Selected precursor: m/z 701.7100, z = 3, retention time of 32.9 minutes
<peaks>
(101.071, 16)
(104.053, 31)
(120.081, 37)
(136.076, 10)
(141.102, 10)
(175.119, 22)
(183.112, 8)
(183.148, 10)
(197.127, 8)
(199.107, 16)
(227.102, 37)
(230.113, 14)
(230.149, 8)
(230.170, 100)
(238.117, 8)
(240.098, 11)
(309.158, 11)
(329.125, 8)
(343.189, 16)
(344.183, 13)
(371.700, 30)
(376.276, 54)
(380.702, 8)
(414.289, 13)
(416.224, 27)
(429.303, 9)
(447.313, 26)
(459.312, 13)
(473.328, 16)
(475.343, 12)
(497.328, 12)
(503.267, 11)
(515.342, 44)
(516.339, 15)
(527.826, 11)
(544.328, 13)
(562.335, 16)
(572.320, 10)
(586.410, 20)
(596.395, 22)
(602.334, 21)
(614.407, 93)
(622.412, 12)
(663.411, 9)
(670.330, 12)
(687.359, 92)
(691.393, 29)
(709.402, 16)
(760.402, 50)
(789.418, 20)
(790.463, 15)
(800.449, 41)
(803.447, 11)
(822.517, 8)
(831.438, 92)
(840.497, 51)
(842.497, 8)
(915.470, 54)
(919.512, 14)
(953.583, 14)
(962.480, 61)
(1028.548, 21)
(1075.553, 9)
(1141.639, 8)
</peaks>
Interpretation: (+229.16)-ESGVTGAMLLDLPAC(+57.02)ALR [99%]
Modified residues: a TMT 6/10/11-plex tag on the N-terminus and carbamidomethylation on C15
Chemical formula: C87[13C]4H156N23[15N]O28S2
Calculated monoisotopic mass: 2102.1067 Da
Error: +0.7 ppm
Source protein: Deoxynucleoside triphosphate triphosphohydrolase SAMHD1 (SAMHD1, Q5ZJL9)
Order taken from the database: E1-G3, T5-G6, P13-L17
Annotation: 230.170: tag ion, 687.359: y6, 831.438: b7, 962.480: b8, 915.470: y8, 760.402: b6, 800.449: y7, 104.053: immonium M, 175.119: y1, 602.334: b4, 1028.548: y9, 230.113: TGA internal, 344.183: y6^2, 670.330: y6-17, 503.267: b3, 803.447: a7, 1075.553: b9, 1141.639: y10, 329.125: PAC(+57.02) internal

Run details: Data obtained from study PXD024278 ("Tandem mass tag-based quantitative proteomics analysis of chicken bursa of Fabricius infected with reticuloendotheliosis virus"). The biological material was derived from Gallus gallus. Sample conditions: strain: specific-pathogen-free chicken; material: bursa of Fabricius; fraction: 5. Proteins were digested with trypsin. Instrument: Q Exactive Plus (fragmentation by HCD).